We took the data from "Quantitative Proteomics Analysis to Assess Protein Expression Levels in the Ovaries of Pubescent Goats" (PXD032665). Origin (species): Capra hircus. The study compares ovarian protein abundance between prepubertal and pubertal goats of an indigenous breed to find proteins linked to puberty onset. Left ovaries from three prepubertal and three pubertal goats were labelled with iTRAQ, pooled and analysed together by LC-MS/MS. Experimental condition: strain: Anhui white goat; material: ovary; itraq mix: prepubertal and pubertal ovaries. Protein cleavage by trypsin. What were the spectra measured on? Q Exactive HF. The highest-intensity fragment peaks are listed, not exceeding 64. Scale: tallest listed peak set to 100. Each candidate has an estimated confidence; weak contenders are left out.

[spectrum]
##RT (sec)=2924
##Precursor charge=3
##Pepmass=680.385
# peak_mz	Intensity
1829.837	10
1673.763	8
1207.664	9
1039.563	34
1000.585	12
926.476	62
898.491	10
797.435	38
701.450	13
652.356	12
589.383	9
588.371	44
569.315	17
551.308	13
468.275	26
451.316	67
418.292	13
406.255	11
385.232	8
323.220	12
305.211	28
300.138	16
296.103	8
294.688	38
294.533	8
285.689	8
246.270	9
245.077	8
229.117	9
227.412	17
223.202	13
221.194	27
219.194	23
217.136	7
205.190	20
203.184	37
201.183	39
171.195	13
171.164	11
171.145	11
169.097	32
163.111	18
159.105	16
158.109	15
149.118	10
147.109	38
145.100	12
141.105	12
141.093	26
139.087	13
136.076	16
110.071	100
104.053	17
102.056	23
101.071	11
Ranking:
- [iTRAQ8plex]-YTLDELPAMLHK[iTRAQ8plex]	99%
Theoretical neutral mass: 2038.1383 Da; Share of listed intensity explained: 55%; Bond coverage: 9 of 11; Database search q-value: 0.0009; Organism: Capra hircus; Neutral mass: 2038.133 Da
What each peak is: imm H 110.071, y1 451.316, b5 926.476, y2 588.371, y2^2 294.688, b4 797.435, b6 1039.563, int(PA) 169.097, whole tag 305.211, b1 468.275, imm E 102.056, imm M 104.053, b2 569.315, int(PAM) 300.138, imm Y 136.076, b2-18 551.308, y3 701.450, y6 1000.585, b8 1207.664, int(LD) 229.117, int(DE) 245.077